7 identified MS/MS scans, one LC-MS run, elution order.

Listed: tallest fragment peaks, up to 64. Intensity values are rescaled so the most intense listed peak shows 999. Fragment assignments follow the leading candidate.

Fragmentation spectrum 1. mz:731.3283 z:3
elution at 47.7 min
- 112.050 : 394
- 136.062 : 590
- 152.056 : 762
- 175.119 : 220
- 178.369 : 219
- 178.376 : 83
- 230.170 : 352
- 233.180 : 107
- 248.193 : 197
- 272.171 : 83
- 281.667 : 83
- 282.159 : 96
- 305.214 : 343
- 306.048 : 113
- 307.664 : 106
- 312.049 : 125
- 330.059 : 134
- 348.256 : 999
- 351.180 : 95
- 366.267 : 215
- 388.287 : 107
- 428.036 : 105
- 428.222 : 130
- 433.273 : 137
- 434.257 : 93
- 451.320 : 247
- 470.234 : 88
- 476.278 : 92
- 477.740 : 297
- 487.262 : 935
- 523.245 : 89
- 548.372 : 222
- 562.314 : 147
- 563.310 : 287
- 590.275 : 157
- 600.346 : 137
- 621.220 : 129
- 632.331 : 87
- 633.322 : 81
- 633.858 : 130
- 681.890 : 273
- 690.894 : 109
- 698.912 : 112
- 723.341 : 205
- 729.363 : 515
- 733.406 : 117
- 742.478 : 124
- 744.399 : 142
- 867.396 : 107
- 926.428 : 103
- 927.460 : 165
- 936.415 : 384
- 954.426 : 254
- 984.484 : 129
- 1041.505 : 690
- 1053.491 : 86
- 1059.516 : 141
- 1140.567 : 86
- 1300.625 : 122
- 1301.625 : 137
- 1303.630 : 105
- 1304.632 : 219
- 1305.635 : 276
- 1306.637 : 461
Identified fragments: 175.119 = y1, 305.214 = cleaved tag, 470.234 = y4-NH3, 476.278 = b3, 487.262 = y4, 563.310 = b4, 600.346 = y5, 723.341 = b5, 744.399 = y7, 867.396 = b7, 926.428 = a8, 927.460 = y10-H3PO4, 936.415 = b8-H2O, 954.426 = b8, 984.484 = y11-H3PO4, 1041.505 = y12-H3PO4, 1053.491 = b9, 1140.567 = y13-H3PO4
Interpretation: [TMTpro]-GGGSC[Carbamidomethyl]SGSVGGGGS[Phospho]GSLPSQR
Probability correct: 95%
Chemical formula: C76[13C]7H140N27[15N]2O36PS | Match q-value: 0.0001 | Species: Mus musculus | Measured neutral mass: 2190.963 Da

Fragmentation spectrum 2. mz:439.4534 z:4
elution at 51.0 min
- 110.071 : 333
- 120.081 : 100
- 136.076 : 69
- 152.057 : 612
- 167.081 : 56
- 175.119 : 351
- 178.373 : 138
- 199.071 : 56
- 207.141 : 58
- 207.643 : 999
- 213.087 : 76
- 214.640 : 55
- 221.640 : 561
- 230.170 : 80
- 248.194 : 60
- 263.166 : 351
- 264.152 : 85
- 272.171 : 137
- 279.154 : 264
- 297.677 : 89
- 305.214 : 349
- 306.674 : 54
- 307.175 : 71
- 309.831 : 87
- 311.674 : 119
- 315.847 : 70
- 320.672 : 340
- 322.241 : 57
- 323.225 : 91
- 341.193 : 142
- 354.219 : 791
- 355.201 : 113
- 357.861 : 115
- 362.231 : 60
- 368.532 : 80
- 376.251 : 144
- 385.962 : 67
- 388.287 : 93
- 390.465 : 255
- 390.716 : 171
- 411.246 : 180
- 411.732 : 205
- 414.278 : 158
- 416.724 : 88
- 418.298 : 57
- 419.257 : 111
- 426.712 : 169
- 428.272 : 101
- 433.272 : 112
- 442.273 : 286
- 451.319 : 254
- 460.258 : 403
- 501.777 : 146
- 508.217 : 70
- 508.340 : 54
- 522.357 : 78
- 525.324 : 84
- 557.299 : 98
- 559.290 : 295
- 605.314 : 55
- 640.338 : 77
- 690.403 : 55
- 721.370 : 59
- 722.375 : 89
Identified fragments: 110.071 = immonium H, 175.119 = y1, 213.087 = internal-PD, 214.640 = y3++, 221.640 = b1++, 263.166 = y4++, 279.154 = b2++, 297.677 = y5-H3PO4++, 305.214 = cleaved tag, 320.672 = b3-H3PO4++, 354.219 = y6-H3PO4++, 411.246 = y3-NH3, 411.732 = y7-H3PO4++, 414.278 = a1, 426.712 = b5-H3PO4++, 428.272 = y3, 442.273 = b1, 460.258 = y8-H3PO4++, 525.324 = y4, 557.299 = b2, 640.338 = b3-H3PO4
Interpretation: [TMTpro]-HDT[Phospho]PDLS[Phospho]PPRR
Probability correct: 99%
Chemical formula: C62[13C]7H114N20[15N]2O27P2 | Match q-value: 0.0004 | Species: Mus musculus | Measured neutral mass: 1753.784 Da

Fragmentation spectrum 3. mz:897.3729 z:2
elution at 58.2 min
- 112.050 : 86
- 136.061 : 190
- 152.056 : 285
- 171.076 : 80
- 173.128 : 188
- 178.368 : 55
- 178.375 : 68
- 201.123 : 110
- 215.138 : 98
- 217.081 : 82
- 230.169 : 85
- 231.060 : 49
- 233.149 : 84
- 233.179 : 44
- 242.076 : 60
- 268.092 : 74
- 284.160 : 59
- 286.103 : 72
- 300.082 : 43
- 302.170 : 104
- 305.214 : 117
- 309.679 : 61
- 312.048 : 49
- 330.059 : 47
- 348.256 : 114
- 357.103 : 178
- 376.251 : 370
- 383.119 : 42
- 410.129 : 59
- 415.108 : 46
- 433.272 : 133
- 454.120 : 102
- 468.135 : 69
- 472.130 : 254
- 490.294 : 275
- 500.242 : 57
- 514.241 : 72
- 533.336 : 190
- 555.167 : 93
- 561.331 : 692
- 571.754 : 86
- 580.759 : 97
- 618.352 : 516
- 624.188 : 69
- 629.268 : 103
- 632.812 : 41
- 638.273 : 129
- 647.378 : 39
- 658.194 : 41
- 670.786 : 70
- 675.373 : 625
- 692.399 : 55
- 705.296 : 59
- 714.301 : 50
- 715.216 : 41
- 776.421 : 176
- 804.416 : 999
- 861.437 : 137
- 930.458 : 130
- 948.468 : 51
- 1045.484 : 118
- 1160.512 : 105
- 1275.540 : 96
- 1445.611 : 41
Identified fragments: 173.128 = internal-SL-CO, 201.123 = internal-SL, 215.138 = y2-H2O, 217.081 = internal-DT, 231.060 = internal-DD, 233.149 = y2, 302.170 = y3-H2O, 305.214 = cleaved tag, 348.256 = a1, 376.251 = b1, 433.272 = b2, 490.294 = b3, 533.336 = a4, 561.331 = b4, 618.352 = b5, 647.378 = a6, 675.373 = b6, 776.421 = a7, 804.416 = b7, 861.437 = b8, 930.458 = b9-H3PO4, 1045.484 = b10-H3PO4, 1160.512 = b11-H3PO4, 1275.540 = b12-H3PO4
Interpretation: [TMTpro]-AGGAGGEGS[Phospho]DDDTSLT
Probability correct: 98%
Chemical formula: C61[13C]7H110N17[15N]2O35P | Species: Mus musculus | Measured neutral mass: 1792.731 Da

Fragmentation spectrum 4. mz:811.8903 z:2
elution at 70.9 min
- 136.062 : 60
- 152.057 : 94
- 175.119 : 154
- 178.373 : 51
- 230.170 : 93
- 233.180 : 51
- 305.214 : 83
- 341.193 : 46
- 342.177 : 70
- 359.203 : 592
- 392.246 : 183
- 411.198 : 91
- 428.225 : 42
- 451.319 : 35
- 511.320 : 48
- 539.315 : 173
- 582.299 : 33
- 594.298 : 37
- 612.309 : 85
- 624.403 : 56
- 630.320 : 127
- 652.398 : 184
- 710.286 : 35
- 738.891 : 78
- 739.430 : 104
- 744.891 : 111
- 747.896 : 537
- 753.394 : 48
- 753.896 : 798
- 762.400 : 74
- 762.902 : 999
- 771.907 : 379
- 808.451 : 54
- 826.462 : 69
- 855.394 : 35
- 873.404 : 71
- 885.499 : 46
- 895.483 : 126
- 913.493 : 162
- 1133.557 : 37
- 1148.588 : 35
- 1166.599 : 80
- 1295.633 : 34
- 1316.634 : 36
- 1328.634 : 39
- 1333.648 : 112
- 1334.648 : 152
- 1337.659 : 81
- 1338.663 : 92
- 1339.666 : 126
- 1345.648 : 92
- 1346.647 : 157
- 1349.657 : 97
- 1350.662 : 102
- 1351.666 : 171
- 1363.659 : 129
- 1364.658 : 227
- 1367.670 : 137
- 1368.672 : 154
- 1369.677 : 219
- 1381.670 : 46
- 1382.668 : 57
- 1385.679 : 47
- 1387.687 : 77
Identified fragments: 175.119 = y1, 305.214 = cleaved tag, 341.193 = y3-H2O, 342.177 = y3-NH3, 359.203 = y3, 392.246 = b1, 428.225 = y4-H3PO4, 511.320 = a2, 539.315 = b2, 612.309 = y6-H3PO4, 624.403 = a3, 652.398 = b3, 710.286 = y6, 739.430 = b4, 762.902 = p-H3PO4++, 808.451 = b5-H2O, 826.462 = b5, 873.404 = y9-H3PO4, 885.499 = a6, 895.483 = b6-H2O, 913.493 = b6, 1133.557 = y11-H3PO4, 1166.599 = b9-H3PO4
Interpretation: [TMTpro]-SFISSSPSS[Phospho]PSR
Probability correct: 98%
Chemical formula: C60[13C]7H109N16[15N]2O26P | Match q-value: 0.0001 | Species: Mus musculus | Measured neutral mass: 1621.766 Da

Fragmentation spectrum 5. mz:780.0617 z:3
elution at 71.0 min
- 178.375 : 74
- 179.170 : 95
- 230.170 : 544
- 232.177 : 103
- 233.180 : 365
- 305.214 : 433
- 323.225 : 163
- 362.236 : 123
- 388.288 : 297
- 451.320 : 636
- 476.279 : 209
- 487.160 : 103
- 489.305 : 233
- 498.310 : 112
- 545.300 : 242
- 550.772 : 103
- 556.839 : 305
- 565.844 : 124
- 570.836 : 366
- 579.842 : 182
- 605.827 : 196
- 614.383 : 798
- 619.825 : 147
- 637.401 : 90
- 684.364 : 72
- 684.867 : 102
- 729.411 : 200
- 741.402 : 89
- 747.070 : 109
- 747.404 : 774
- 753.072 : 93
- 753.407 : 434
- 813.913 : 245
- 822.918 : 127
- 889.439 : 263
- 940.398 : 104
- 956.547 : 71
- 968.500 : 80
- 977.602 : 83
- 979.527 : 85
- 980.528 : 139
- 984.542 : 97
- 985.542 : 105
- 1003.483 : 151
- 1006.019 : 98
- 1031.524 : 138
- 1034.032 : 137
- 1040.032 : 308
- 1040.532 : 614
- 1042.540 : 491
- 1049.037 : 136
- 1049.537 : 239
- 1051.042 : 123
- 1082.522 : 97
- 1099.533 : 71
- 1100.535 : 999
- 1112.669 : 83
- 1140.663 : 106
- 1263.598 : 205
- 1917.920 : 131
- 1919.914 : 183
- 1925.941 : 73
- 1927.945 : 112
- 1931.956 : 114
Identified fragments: 305.214 = cleaved tag, 362.236 = b1, 451.320 = y1, 476.279 = b2, 487.160 = internal-PNC[Carbamidomethyl]D, 489.305 = b4-H3PO4++, 545.300 = b3-H3PO4, 550.772 = y6++, 570.836 = b5-H3PO4++, 614.383 = y2, 619.825 = b5++, 729.411 = y3, 747.404 = p-H3PO4+++, 813.913 = b9-H3PO4++, 889.439 = y4, 977.602 = b4-H3PO4, 1003.483 = y5, 1082.522 = y6-H2O, 1100.535 = y6, 1140.663 = b5-H3PO4, 1263.598 = y7
Interpretation: [TMTpro]-GNS[Phospho]K[TMTpro]YPNC[Carbamidomethyl]DYK[TMTpro]
Probability correct: 99%
Chemical formula: C81[13C]21H160N19[15N]6O32PS | Measured neutral mass: 2337.163 Da

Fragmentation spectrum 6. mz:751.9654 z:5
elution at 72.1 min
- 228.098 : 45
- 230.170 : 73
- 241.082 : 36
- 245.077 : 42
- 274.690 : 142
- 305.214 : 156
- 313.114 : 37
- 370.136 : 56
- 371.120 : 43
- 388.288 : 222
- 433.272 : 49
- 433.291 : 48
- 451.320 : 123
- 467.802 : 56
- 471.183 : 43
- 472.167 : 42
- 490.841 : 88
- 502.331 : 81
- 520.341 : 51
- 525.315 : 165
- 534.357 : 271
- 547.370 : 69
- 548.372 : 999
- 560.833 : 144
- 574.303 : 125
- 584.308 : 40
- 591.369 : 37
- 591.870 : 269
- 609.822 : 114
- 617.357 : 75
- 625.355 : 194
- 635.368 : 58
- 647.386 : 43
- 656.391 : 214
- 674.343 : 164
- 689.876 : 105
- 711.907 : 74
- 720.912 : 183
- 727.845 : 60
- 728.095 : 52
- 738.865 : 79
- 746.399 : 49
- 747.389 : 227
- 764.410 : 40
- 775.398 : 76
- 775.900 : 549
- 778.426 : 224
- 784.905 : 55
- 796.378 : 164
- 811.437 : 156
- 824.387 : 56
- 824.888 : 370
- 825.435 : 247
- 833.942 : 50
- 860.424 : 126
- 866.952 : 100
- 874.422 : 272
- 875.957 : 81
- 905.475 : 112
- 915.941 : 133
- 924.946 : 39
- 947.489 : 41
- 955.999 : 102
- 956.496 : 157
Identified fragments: 245.077 = internal-ED, 274.690 = y2++, 305.214 = cleaved tag, 433.272 = b1, 433.291 = b2++, 451.320 = y1, 467.802 = b3-H3PO4++, 490.841 = y3++, 502.331 = internal-SK[TMTpro]-H2O, 520.341 = internal-SK[TMTpro], 525.315 = b4-H3PO4++, 534.357 = y4++, 548.372 = y2, 560.833 = b5-H3PO4++, 574.303 = b4++, 591.870 = y5++, 609.822 = b5++, 617.357 = internal-DSK[TMTpro]-H2O, 625.355 = b6-H3PO4++, 635.368 = internal-DSK[TMTpro], 647.386 = y6-H2O++, 656.391 = y6++, 674.343 = b6++, 689.876 = b7-H3PO4++, 711.907 = y7-H2O++, 720.912 = y7++, 738.865 = b7++, 747.389 = b8-H3PO4++, 764.410 = internal-EDSK[TMTpro], 775.900 = b9-H3PO4++, 778.426 = y8++, 796.378 = b8++, 824.888 = b9++, 825.435 = b10-H3PO4++, 833.942 = y9-NH3++, 874.422 = b10++, 875.957 = b11-H3PO4++, 905.475 = y11-H3PO4++, 915.941 = b11-H2O++, 924.946 = b11++, 955.999 = y12-H3PO4++, 956.496 = y12-H3PO4++ M+1
Interpretation: [TMTpro]-QK[TMTpro]S[Phospho]DAEEDGVTGS[Phospho]QDEEDSK[TMTpro]PK[TMTpro]
Probability correct: 95%
Alternative assignments: [TMTpro]-QK[TMTpro]S[Phospho]DAEEDGVT[Phospho]GSQDEEDSK[TMTpro]PK[TMTpro] [5%]
Same sequence; the site is what is uncertain.
Chemical formula: C126[13C]28H253N31[15N]8O63P2 | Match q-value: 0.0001 | Species: Mus musculus | Measured neutral mass: 3754.791 Da

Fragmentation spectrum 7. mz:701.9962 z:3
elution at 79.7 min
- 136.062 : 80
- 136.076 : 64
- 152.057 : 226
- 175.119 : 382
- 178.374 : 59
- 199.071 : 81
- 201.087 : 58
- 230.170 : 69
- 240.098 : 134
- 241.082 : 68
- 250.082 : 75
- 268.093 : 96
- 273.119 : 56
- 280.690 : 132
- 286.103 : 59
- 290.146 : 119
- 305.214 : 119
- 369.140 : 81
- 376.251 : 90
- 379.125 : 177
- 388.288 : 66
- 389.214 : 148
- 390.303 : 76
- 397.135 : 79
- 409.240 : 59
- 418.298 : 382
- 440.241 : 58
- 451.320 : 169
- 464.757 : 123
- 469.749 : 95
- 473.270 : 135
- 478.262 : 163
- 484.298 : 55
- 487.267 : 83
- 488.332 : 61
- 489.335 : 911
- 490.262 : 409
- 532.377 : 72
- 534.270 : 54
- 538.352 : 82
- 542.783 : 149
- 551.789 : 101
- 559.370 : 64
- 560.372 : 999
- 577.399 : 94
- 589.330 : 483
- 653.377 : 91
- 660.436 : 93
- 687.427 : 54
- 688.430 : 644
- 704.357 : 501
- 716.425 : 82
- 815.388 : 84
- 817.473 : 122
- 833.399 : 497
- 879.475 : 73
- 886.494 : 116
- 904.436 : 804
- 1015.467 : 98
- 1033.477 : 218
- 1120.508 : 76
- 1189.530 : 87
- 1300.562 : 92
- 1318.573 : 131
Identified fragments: 175.119 = y1, 201.087 = internal-EA, 273.119 = y2-NH3, 290.146 = y2, 305.214 = cleaved tag, 389.214 = y3, 390.303 = a1, 418.298 = b1, 489.335 = b2, 490.262 = y4, 532.377 = a3, 560.372 = b3, 589.330 = y5, 660.436 = a4, 688.430 = b4, 704.357 = y6, 815.388 = y7-H2O, 817.473 = b5, 833.399 = y7, 886.494 = b6-H3PO4, 904.436 = y8, 1015.467 = y9-H2O, 1033.477 = y9, 1120.508 = y10, 1189.530 = y11-H3PO4, 1318.573 = y12-H3PO4
Interpretation: [TMTpro]-LAAQES[Phospho]SEAEDVTVDR
Probability correct: 85%
Alternative assignments: [TMTpro]-LAAQESS[Phospho]EAEDVTVDR [15%]
Same sequence; the site is what is uncertain.
Chemical formula: C77[13C]7H140N21[15N]2O37P | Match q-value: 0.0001 | Species: Mus musculus | Measured neutral mass: 2102.967 Da

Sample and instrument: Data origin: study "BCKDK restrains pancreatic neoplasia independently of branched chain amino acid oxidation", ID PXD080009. Taxon: Mus musculus. Mouse pancreas tissue from a KRAS G12D PanIN model was analysed to study the role of BCKDK and BCKDH complex loss in pancreatic neoplasia. Phosphopeptides were enriched and quantified with TMT 16-plex labelling. Conditions of this sample: material: pancreas tissue; extract: phosphopeptide enrichment (Fe-NTA). For digestion, trypsin was used. MS2 spectra: HCD, acquired on Orbitrap Fusion Lumos.